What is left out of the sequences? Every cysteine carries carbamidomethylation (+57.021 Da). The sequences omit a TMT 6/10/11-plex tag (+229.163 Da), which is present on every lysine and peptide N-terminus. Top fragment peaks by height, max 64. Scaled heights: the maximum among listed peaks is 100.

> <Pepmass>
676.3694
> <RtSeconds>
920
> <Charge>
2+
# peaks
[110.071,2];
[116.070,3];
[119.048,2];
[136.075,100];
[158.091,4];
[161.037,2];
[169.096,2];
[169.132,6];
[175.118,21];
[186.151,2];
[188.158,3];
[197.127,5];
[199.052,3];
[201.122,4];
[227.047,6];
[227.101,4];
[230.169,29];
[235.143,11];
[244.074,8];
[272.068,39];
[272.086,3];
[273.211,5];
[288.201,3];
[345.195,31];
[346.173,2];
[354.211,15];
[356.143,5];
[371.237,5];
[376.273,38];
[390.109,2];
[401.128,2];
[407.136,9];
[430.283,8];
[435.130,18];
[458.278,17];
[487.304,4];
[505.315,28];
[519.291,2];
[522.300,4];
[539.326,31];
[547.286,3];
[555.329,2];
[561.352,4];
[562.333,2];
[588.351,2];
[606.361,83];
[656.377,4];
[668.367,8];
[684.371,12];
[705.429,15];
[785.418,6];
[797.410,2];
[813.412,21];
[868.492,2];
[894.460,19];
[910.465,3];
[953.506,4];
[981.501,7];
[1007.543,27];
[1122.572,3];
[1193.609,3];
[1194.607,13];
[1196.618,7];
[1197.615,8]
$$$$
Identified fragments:
158.091 y1-NH3
175.118 y1
230.169 cleaved tag
345.195 b1
354.211 y3-NH3
356.143 internal-PEE
371.237 y3
430.283 a2
458.278 b2
522.300 y5-NH3
539.326 y5
555.329 b3
656.377 a4
668.367 y6
684.371 b4
785.418 a5
797.410 y7
813.412 b5
894.460 y8
910.465 b6
953.506 a7
981.501 b7
1007.543 y9
Rank 1: DLPEEPAPVR
P(correct): 0.99
PTMs: only the fixed ones
Share of listed intensity explained: 38%
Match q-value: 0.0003
Measured neutral mass: 1350.724 Da

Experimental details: Proteins were cut into peptides with trypsin. The spectra were recorded with HCD fragmentation.